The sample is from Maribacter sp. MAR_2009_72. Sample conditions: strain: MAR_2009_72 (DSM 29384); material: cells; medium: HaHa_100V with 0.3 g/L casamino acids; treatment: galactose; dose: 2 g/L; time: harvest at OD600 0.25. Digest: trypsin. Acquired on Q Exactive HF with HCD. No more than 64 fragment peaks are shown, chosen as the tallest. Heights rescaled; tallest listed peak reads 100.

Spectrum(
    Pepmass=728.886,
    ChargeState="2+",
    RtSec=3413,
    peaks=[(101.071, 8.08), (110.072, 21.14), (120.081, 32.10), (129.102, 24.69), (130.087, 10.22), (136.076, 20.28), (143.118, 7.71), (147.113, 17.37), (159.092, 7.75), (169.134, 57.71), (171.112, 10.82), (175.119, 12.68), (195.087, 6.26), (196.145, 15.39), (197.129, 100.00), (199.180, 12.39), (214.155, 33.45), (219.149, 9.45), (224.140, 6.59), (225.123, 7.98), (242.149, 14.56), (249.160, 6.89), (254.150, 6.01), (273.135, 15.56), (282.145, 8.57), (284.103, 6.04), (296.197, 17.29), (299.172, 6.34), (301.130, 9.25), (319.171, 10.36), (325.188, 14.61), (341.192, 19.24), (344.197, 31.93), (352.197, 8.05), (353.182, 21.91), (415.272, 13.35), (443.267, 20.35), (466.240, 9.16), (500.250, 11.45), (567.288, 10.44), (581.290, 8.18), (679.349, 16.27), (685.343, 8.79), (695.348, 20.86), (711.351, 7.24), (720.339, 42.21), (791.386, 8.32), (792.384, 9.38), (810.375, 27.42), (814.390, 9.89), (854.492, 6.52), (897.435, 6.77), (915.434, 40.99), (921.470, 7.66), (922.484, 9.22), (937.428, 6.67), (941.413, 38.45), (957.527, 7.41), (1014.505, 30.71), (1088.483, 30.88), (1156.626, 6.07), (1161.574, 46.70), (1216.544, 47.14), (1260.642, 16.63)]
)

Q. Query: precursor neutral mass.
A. Multiplying (m/z − 1.00728) by 2 gives a neutral mass of 1455.757 Da.

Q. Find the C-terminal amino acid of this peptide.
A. Lysine, symbol K.

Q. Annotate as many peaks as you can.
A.
mz,ion
147.113,y1
341.192,y3
685.343,y6
814.390,y7
915.434,y8
1014.505,y9
1161.574,y10
581.290,y10^2+
1260.642,y11
679.349,y12^2+
197.129,b2
296.197,b3
443.267,b4
129.102,y1-H2O
130.087,y1-NH3
169.134,a2
415.272,a4
195.087,internal GH
344.197,internal PVF
110.072,Imm-H
120.081,Imm-F

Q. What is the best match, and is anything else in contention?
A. VPVFVTENMVGHK (prob. 99%)

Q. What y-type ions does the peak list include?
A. y1, y3, y6, y7, y8, y9, y10, y11 and y12.